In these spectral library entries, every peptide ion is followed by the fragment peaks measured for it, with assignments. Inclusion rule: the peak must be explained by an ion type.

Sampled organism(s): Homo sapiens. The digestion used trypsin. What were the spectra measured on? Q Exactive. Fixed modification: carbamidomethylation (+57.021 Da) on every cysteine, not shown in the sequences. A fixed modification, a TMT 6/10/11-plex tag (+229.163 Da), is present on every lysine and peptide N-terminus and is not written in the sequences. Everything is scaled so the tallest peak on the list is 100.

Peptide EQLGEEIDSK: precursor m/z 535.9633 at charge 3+
159.076 -- 7 [internal-GE-CO]
187.071 -- 15 [internal-GE]
215.139 -- 13 [internal-EI-CO]
230.170 -- 57 [cleaved tag]
241.081 -- 9 [internal-EE-H2O]
243.133 -- 4 [internal-EI]
259.092 -- 5 [internal-EE]
331.217 -- 11 [a1]
359.212 -- 42 [b1]
376.275 -- 46 [y1]
459.276 -- 22 [a2]
463.307 -- 85 [y2]
487.271 -- 100 [b2]
560.322 -- 11 [y3-H2O]
572.360 -- 25 [a3]
578.334 -- 88 [y3]
600.355 -- 34 [b3]
657.376 -- 56 [b4]
691.417 -- 12 [y4]
758.424 -- 30 [a5]
786.418 -- 70 [b5]
887.465 -- 19 [a6]
915.461 -- 34 [b6]
Conf.: 0.99